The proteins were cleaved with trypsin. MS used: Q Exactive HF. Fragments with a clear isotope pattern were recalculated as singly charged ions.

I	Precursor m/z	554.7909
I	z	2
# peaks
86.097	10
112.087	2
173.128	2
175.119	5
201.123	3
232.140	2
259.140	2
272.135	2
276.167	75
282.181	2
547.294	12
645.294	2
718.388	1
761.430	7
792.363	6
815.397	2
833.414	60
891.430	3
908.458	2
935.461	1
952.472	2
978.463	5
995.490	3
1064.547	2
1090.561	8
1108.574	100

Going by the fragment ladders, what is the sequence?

The neutral mass of the precursor (m/z 554.7909, 2+) is 1107.567 Da.

We read the y series from the C-terminus, starting from water plus a proton (19.018):
y1 175.119: +156.101 = R
y2 276.167: +101.048 = T
y4 547.294: +271.127 = possibly D + R (order not shown)
y ion 908.458: +361.164 = an unread stretch
y ion 995.490: +87.032 = S
End of the y ladder to MH+: 113.08 = L/I

b series, read from the N-terminus, beginning at a proton (1.007):
b2 201.123: +200.116 = possibly L/I + S, or T + V (order not shown)
b ion 718.388: +517.265 = an unread stretch
b ion 833.414: +115.026 = D
Going from the last b ion to the whole peptide (MH+ minus water): 257.15 = possibly E + K, or R + T (order not shown)

Between the cleavages of b 718.388 and y 547.294, by the precursor mass: 156.10 = R

That gives LS<361.164>RDTR; these steps do not settle the rest. Leu and Ile weigh the same, so both are written L.

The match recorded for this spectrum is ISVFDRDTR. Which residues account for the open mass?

The gap of 361.164 is VFD, calculated 361.164.
Calculated mass 1107.567 Da; observed 1107.567 Da.

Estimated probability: 99%
Fragment annotation: 86.097 = L/I immonium, 112.087 = R-NH3 immonium, 173.128 = a2, 175.119 = y1, 201.123 = b2, 259.140 = y2-NH3, 272.135 = internal DR, 276.167 = y2, 282.181 = b3-H2O, 547.294 = y4, 645.294 = y5-NH3, 718.388 = b6, 792.363 = y6-NH3, 815.397 = b7-H2O, 833.414 = b7, 891.430 = y7-NH3, 908.458 = y7, 978.463 = y8-NH3, 995.490 = y8, 1108.574 = parent